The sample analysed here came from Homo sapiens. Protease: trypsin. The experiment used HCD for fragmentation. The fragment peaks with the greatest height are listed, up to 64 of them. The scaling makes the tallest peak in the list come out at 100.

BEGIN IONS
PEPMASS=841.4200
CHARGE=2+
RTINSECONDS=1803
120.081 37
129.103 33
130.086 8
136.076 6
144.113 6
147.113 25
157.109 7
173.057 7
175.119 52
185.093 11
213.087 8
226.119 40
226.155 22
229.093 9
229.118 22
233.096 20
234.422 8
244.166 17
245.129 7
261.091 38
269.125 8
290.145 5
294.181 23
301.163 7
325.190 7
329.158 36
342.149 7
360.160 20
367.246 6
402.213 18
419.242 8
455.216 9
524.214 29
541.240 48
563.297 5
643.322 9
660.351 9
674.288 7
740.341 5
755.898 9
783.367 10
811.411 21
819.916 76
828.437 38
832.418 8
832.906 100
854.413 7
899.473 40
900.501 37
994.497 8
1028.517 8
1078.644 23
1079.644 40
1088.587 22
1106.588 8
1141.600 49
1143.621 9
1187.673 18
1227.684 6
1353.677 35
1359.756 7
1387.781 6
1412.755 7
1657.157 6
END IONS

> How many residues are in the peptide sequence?
Its length is 15 residues.

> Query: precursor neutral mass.
Computed: 1680.825 Da. Method: (m/z − 1.00728) × 2.

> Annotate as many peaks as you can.
y1 +R = 175.119, y3 +PF = 419.242, y5 +GS = 563.297, y6 +P = 660.351, y8 +PA = 828.437, y9 +A = 899.473, y10 +E = 1028.517, y11 +L = 1141.600, y13 +PD = 1353.677, b1 +[+43.0058]-E = 173.057, b2 +R = 329.158, b4 +PD = 541.240, b6 +LE = 783.367, b7 +A = 854.413, y1-H2O = 157.109, y3-NH3 = 402.213, y6-NH3 = 643.322, y8-NH3 = 811.411, b4-NH3 = 524.214, a2 = 301.163, precursor-H2O++ = 832.418, precursor-NH3++ = 832.906, int. SP = 185.093, int. PD = 213.087, int. APG = 226.119, int. DL = 229.118, int. PF = 245.129, int. PDLE = 455.216, imm. F = 120.081

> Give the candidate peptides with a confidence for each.
[+43.0058]-ERPDLEAPAPGSPFR, probability 0.99